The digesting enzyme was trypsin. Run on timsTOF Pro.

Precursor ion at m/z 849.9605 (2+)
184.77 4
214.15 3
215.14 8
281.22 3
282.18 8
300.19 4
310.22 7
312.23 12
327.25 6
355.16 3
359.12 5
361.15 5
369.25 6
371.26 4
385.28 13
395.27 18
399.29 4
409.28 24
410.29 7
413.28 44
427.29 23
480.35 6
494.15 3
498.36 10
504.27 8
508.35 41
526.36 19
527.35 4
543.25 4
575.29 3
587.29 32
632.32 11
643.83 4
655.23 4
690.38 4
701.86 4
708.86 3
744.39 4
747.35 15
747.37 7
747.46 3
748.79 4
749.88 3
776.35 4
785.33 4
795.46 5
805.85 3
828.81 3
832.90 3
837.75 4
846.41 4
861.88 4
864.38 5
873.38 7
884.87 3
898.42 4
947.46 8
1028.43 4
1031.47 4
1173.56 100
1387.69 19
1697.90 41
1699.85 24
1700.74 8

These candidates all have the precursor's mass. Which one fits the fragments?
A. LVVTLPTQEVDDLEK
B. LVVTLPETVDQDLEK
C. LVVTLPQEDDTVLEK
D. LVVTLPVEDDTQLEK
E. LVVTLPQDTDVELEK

B.

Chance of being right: 0.99
Fragment matches: y10 = 1173.56, b4 = 413.28, b5-H2O = 508.35, y10 2+ = 587.29, y12 = 1387.69, b5 = 526.36, b4-H2O = 395.27, y6 = 747.35, a4 = 385.28, b3 = 312.23, y5 = 632.32, a5 = 498.36, y8 = 947.46, y4 = 504.27, internal TL = 215.14, internal DQD = 359.12, y7 = 846.41, y11 2+ = 643.83